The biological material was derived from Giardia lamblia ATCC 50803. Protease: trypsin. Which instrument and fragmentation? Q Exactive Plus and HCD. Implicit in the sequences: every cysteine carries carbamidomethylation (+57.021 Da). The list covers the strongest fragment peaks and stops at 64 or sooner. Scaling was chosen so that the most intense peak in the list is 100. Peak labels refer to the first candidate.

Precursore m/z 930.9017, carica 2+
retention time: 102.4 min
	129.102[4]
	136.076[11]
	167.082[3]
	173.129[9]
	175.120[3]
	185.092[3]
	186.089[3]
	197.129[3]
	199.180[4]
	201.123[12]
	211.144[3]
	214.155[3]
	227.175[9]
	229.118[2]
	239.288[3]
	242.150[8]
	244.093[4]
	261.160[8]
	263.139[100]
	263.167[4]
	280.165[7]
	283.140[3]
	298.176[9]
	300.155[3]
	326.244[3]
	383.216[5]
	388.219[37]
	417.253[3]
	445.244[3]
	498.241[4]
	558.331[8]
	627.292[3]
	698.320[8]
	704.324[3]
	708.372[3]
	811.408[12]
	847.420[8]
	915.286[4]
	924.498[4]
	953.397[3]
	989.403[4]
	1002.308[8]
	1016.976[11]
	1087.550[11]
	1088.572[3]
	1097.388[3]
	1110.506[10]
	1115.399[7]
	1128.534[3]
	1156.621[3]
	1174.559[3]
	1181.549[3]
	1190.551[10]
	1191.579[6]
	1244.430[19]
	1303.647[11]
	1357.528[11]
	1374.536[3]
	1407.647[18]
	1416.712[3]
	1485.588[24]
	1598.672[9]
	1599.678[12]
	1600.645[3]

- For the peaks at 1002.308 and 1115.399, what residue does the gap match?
  Subtraction gives 113.091, which matches the residue mass of leucine or isoleucine (L/I) (113.084).

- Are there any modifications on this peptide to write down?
  No.

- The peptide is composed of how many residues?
  It has 15 residues.

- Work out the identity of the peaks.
  263.139  y2+
915.286  b7+
1002.308  b8+
1115.399  b9+
1244.430  b10+
1357.528  b11+
1485.588  b12+
1598.672  b13+
1097.388  b9-H2O+
1599.678  b13+ isotope

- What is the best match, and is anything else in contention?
  #1 DDCEEEHSLELQIPF	99%

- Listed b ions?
  b7, b8, b9, b10, b11, b12 and b13.